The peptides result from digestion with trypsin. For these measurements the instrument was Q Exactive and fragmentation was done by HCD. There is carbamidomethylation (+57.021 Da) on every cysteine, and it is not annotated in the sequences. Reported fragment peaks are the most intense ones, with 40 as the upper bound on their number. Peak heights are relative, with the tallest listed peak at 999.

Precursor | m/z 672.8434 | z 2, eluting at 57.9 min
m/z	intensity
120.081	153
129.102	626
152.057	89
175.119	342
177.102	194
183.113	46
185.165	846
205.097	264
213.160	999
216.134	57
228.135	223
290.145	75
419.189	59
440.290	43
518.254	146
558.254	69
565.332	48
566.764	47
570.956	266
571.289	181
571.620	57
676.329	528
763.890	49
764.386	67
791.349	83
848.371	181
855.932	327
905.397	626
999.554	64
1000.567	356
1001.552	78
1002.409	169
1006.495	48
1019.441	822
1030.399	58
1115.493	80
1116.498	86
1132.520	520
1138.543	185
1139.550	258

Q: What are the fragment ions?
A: y1 at 175.119; a2 at 185.165; b2 at 213.160; internal IN at 228.135; y2 at 290.145; y3 at 419.189; b4 at 440.290; y4 at 518.254; y11-17(2+) at 558.254; y11(2+) at 566.764; y6 at 676.329; y7 at 791.349; y8 at 848.371; y9 at 905.397; y10-17 at 1002.409; y10 at 1019.441; y11-17 at 1115.493; y11-17 iso1 at 1116.498; y11 at 1132.520

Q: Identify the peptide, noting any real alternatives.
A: LVINGGN(+0.98)GTVEDR
ID confidence: 0.99

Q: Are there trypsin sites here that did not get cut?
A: Missed cleavages: none.

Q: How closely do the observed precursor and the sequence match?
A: m/z calculated: 672.8413. Resulting error: +3.1 ppm.

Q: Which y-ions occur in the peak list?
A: y1, y2, y3, y4, y6, y7, y8, y9, y10 and y11.

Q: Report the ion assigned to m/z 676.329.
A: Ion y6 is the peak at m/z 676.329: the last 6 residues (GTVEDR), charge 1+.